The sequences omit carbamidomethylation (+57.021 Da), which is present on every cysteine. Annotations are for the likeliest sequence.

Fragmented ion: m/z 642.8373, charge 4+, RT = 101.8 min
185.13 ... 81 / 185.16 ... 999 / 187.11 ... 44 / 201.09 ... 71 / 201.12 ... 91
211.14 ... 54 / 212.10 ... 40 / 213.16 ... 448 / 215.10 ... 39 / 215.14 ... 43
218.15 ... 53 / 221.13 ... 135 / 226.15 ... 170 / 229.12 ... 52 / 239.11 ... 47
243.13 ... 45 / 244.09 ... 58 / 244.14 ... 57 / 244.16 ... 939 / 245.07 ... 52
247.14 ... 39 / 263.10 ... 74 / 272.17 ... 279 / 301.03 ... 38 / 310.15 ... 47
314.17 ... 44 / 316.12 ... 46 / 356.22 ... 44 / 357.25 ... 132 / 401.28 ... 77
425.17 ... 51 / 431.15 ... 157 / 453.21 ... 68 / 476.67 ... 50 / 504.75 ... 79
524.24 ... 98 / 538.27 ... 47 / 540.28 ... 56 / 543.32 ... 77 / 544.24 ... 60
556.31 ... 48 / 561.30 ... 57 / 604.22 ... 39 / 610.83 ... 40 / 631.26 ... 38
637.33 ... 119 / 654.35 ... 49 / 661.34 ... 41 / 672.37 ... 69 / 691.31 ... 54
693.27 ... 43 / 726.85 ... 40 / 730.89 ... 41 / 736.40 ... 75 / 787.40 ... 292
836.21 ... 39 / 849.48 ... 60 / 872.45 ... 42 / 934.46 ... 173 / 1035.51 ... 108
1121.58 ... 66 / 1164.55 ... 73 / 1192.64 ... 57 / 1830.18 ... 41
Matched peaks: 244.16 is y2+ +PK, 357.25 is y3+ +L, 543.32 is y4+ +W, 272.17 is y4++, 672.37 is y5+ +E, 787.40 is y6+ +D, 934.46 is y7+ +F, 1035.51 is y8+ +T, 1164.55 is y9+ +E, 213.16 is b2+ +VL, 736.40 is b7+, 849.48 is b8+ +L, 610.83 is b11++ +KQD, 226.15 is y2-H2O+, 654.35 is y5-H2O+, 185.16 is a2+, 185.13 is int. AL, 187.11 is int. VD-CO, 201.09 is int. AE, 201.12 is int. DL-CO, 211.14 is int. LP, 215.10 is int. VD, 229.12 is int. DL, 239.11 is int. TH, 244.09 is int. QD, 245.07 is int. DE, 263.10 is int. FD, 310.15 is int. THA, 314.17 is int. LAE, 431.15 is int. DEW, 453.21 is int. VDTH, 544.24 is int. DEWL
Leading candidate: VLVDTHALKQDLAETFDEWLPK
Conf.: very high, 99%
Modifications: none; Elemental formula: C118H182N28O36; Precursor error: -2.7 ppm; Protein match: Uncharacterized protein (NITMOv2_0744, A0A0K2G8B8); Protein positions: 435-456; Organism: Nitrospira moscoviensis; Order not shown by the fragments: V1-L2, V3-A7, K9-D11, L12-A13, P21-K22

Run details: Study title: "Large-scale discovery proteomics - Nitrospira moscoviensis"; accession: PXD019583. Biological source: Nitrospira moscoviensis. Sample conditions: run type: fraction series; strain: M-1; genome: NZ_CP011801.1; material: cells; medium: NOB mineral salts medium with nitrite; setting: membrane bioreactor, steady state; extract: soluble protein fraction, high pH reversed-phase fractionated; fraction: high pH fraction 6. Proteolytic enzyme: trypsin. Tandem mass spectra were obtained on Q Exactive.